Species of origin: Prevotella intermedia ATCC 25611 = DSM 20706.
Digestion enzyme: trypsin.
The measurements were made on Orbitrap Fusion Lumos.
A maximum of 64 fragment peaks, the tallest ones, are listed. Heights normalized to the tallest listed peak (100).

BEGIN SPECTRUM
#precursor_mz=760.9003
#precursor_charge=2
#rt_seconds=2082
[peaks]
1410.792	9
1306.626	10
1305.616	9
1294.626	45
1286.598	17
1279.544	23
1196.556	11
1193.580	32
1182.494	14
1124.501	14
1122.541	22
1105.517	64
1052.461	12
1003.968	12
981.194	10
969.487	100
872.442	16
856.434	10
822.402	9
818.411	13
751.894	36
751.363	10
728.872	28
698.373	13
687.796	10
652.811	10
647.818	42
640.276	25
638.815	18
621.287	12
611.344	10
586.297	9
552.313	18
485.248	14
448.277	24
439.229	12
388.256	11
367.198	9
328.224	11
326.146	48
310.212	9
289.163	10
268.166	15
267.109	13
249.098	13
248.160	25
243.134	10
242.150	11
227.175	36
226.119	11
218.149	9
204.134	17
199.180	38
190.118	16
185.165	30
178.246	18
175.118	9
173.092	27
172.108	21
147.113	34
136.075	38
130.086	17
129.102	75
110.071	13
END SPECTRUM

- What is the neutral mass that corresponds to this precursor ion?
  Computed: 1519.786 Da. Method: (m/z − 1.00728) × 2.

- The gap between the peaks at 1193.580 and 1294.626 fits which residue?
  A residue mass of 101.048, that of threonine (T), matches the observed gap of 101.046.

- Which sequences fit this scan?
  1. LLTAH[Oxidation]PSSSYSLTK (prob. 90%)

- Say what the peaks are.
  969.487 → y(9)
129.102 → y(1)-H2O
1105.517 → y(10)-NH3
326.146 → int TAH[Oxidation]
1294.626 → y(12)
647.818 → y(12)^2+
199.180 → a(2)
136.075 → Y immonium
227.175 → b(2)
751.894 → p-H2O^2+
147.113 → y(1)
1193.580 → y(11)
173.092 → int TA
248.160 → y(2)
448.277 → y(4)
1122.541 → y(10)
552.313 → b(5)
638.815 → y(12)-H2O^2+
130.086 → y(1)-NH3
872.442 → y(8)
485.248 → y(9)^2+
698.373 → y(6)
110.071 → H immonium
439.229 → int LTAH[Oxidation]
328.224 → b(3)
611.344 → y(5)
310.212 → b(3)-H2O

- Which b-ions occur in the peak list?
  b2, b3 and b5.

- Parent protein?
  Phosphonate ABC transporter phosphate-binding periplasmic component (CTI18_05415, A0A1P8JM30), residues 261 to 274 (not unique: other genes encoding it, 5).